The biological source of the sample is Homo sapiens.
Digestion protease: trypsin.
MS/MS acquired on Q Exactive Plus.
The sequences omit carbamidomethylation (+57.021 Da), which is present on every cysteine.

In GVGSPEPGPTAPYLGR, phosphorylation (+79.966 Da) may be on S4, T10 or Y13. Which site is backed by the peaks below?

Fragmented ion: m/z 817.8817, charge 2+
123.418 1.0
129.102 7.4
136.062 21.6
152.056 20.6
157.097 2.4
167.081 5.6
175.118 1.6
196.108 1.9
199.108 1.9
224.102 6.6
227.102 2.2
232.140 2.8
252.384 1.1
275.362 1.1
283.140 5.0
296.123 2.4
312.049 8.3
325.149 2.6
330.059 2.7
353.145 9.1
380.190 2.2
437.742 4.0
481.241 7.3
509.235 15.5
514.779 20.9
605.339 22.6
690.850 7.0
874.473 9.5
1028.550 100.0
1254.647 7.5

The peptide is GVGS[Phospho]PEPGPTAPYLGR; the site is S4. The evidence from y(10)++ at 514.779, y(8) at 874.473 and y(10) at 1028.550 fits S4 and not T10. Ion evidence (y(10)++ at 514.779, y(5) at 605.339 and y(10) at 1028.550) fits S4, not Y13.

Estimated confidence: 0.99
Assigned peaks:
a(2) 129.102
b(2) 157.097
y(1) 175.118
b(3)-H2O 196.108
PT internal 199.108
PE internal 227.102
y(2) 232.140
b(4)-H3PO4 283.140
b(5)-H3PO4 380.190
y(8)++ 437.742
b(6)-H3PO4 509.235
y(10)++ 514.779
y(5) 605.339
y(14)-H3PO4++ 690.850
y(8) 874.473
y(10) 1028.550
y(12) 1254.647